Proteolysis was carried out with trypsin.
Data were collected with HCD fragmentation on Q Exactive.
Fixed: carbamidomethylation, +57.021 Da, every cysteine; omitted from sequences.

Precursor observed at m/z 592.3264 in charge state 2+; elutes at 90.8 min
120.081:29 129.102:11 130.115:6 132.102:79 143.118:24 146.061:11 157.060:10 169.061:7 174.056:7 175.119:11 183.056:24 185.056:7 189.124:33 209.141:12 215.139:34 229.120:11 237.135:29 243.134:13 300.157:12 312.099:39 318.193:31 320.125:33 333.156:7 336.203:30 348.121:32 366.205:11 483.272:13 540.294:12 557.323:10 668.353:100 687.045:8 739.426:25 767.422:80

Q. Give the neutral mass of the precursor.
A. 1182.638 Da, found by subtracting 1.00728 from the m/z and multiplying the difference by 2.

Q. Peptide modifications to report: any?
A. None to report.

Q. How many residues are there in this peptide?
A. It contains 11 residues.

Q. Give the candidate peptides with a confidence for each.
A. HVVFGQVVEGL, probability 0.99

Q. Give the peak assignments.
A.
imm F	120.081
y1	132.102
y2	189.124
a2	209.141
int(VE)	229.120
b2	237.135
y3-H2O	300.157
b3-H2O	318.193
int(FGQ)	333.156
b3	336.203
b4	483.272
b5	540.294
b6	668.353
a7	739.426
b7	767.422

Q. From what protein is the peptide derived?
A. Peptidyl-prolyl cis-trans isomerase CYP19-1 (CYP19-1, Q38900), residues 134 to 144; number of other genes with the same peptide: 5.

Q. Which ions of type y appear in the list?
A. y1 and y2.

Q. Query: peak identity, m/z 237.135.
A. At m/z 237.135 the ion is b2, which denotes the first 2 residues (HV), charge 1+.

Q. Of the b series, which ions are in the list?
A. b2, b3, b4, b5, b6 and b7.